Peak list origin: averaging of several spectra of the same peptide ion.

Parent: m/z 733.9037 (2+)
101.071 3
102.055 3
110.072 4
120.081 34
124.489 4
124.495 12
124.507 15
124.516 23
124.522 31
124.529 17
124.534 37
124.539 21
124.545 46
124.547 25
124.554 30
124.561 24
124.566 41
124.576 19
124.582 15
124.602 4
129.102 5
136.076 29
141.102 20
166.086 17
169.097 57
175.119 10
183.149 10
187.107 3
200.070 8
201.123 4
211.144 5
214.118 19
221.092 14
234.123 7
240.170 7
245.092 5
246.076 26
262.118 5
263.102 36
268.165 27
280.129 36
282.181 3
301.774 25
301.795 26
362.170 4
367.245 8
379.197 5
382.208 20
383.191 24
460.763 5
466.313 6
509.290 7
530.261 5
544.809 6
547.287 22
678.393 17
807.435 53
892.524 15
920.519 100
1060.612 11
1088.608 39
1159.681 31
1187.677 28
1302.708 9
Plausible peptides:
#1 PIRVPDELPAVNF (99%)
Modified residues: none; Calculated monoisotopic mass: 1465.7929 Da; Backbone bonds with an ion: 10 of 12; Source protein: Homoserine O-succinyltransferase (metAS, P07623); Protein's organism: Escherichia coli; Residues whose order the peaks leave open: P1-I2, P5-D6
Ion assignments: 166.086 y1; 280.129 y2; 379.197 y3; 547.287 y5; 211.144 b2; 367.245 b3; 466.313 b4; 678.393 b6; 807.435 b7; 920.519 b8; 460.763 b8++; 509.290 b9++; 1088.608 b10; 544.809 b10++; 1187.677 b11; 262.118 y2-H2O; 263.102 y2-NH3; 362.170 y3-NH3; 530.261 y5-NH3; 183.149 a2; 892.524 a8; 1060.612 a10; 1159.681 a11; 268.165 int PAV; 282.181 int LPA; 382.208 int PAVN; 102.055 imm. E; 120.081 imm. F

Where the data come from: The sample under study is from Escherichia coli. Fragmentation was done with HCD.